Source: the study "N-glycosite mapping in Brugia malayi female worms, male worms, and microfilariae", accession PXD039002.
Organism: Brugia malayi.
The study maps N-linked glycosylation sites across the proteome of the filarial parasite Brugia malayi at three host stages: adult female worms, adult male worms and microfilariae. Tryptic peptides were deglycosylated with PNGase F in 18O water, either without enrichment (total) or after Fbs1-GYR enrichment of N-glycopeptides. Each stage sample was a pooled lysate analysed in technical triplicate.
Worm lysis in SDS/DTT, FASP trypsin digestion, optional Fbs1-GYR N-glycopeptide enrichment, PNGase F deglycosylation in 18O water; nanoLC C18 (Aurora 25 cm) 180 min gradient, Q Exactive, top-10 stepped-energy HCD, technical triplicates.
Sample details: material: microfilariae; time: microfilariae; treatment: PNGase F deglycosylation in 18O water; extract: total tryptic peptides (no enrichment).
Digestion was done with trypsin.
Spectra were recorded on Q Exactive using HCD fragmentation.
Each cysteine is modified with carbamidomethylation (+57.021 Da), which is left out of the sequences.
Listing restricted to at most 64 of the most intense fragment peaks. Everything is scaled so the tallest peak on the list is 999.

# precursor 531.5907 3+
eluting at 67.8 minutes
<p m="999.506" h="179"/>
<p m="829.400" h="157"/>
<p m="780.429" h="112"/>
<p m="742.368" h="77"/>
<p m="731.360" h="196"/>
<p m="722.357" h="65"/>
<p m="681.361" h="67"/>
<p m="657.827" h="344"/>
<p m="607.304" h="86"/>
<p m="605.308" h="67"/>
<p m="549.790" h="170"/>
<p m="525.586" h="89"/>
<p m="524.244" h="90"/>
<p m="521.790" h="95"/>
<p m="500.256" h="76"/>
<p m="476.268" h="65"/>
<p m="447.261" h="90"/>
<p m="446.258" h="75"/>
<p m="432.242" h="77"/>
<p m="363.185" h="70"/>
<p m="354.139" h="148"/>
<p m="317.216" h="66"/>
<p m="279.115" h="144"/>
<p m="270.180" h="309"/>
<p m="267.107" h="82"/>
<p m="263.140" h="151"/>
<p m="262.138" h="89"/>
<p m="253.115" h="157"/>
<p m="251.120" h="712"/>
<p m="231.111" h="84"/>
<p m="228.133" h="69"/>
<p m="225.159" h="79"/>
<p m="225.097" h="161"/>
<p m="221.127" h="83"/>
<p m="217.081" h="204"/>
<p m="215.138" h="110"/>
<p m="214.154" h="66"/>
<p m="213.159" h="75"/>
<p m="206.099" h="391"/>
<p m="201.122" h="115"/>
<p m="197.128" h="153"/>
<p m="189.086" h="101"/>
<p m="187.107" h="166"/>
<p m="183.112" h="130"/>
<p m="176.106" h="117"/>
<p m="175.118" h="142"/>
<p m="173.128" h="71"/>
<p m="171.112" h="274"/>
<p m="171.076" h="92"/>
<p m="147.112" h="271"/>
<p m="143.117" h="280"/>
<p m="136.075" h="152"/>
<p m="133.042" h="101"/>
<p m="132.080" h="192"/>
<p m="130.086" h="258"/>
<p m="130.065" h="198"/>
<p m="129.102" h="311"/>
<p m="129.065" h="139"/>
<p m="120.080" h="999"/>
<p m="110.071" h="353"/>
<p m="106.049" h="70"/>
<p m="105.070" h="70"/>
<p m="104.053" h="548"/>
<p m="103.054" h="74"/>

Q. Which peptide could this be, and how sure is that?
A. MFTDVGLSHELTDK (prob. 99%)

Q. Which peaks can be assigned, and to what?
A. 120.08 (immonium F); 251.12 (a(2)+); 104.05 (immonium M); 110.07 (immonium H); 657.83 (y(12)++); 129.10 (y(1)-H2O+); 270.18 (VGL internal); 143.12 (GL-CO internal); 171.11 (GL internal); 147.11 (y(1)+); 130.09 (y(1)-NH3+); 217.08 (TD internal); 731.36 (y(13)++); 999.51 (y(9)+); 549.79 (y(10)++); 225.10 (SH internal); 829.40 (y(7)+); 197.13 (LT-H2O internal); 354.14 (SHE internal); 279.12 (b(2)+); 183.11 (LS-H2O internal); 201.12 (LS internal); 215.14 (LT internal); 189.09 (TD-CO internal); 525.59 (p-H2O+++); 262.14 (y(2)+); 607.30 (y(11)++); 267.11 (HE internal); 742.37 (y(6)+); 500.26 (y(9)++); 173.13 (LS-CO internal); 363.19 (y(3)+); 605.31 (y(5)+); 476.27 (y(4)+); 722.36 (y(13)-H2O++)

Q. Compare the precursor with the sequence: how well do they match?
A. Calculated m/z: 531.5923; error: -3.1 ppm.